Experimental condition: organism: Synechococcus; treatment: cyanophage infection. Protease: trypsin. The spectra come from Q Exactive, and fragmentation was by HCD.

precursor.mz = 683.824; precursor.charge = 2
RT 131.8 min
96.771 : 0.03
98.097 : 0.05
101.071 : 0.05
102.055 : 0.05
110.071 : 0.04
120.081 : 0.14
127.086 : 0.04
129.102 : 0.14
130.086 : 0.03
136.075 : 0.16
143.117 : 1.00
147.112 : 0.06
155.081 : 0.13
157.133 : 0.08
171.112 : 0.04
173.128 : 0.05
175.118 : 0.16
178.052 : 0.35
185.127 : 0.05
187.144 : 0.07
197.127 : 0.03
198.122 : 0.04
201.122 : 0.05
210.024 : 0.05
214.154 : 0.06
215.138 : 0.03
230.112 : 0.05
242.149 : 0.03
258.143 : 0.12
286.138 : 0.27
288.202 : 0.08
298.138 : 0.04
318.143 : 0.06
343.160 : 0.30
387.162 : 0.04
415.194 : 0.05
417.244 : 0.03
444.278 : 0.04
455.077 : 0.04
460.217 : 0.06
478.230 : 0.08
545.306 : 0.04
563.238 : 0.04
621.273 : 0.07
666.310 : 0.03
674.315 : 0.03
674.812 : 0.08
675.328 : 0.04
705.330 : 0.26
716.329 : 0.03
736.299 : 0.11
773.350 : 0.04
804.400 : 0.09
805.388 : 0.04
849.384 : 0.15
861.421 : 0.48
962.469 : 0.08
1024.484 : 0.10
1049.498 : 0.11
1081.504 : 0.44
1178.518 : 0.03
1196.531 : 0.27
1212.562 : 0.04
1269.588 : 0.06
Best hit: (+57.02)-LDGYGVC(+57.02)QELR 80%
Neutral mass: 1365.633 Da
Matched peaks:
  101.071 imm Q
  102.055 imm E
  136.075 imm Y
  143.117 a1
  171.112 b1
  175.118 y1
  258.143 a2
  286.138 b2
  288.202 y2
  343.160 b3
  417.244 y3
  545.306 y4
  563.238 b5
  674.812 parent-H2O^2
  705.330 y5
  804.400 y6
  861.421 y7
  1024.484 y8
  1081.504 y9
  1178.518 y10-H2O
  1196.531 y10